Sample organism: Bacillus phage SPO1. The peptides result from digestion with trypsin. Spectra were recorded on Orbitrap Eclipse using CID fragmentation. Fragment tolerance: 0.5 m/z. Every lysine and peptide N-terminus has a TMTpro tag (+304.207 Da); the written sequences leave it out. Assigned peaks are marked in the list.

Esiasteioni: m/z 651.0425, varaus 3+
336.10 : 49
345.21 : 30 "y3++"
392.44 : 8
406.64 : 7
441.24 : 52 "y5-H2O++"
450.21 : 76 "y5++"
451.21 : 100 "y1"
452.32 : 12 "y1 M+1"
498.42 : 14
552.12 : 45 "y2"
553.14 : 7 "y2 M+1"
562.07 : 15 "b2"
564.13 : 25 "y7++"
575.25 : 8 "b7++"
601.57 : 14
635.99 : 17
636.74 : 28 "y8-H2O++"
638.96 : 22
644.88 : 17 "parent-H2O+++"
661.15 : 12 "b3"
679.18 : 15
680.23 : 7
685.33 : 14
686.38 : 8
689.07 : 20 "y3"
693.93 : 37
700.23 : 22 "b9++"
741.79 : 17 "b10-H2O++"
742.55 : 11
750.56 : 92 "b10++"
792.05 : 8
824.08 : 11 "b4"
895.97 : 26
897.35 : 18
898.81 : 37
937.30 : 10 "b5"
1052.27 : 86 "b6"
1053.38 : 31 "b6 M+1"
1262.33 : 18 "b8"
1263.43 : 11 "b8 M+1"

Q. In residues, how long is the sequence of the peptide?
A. It has 11 residues.

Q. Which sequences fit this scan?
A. QEVYLDPIHTK
Est. probability: 99%

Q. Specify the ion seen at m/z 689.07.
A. The identity of the m/z 689.07 peak is y3: the last 3 residues (HTK), charge 1+.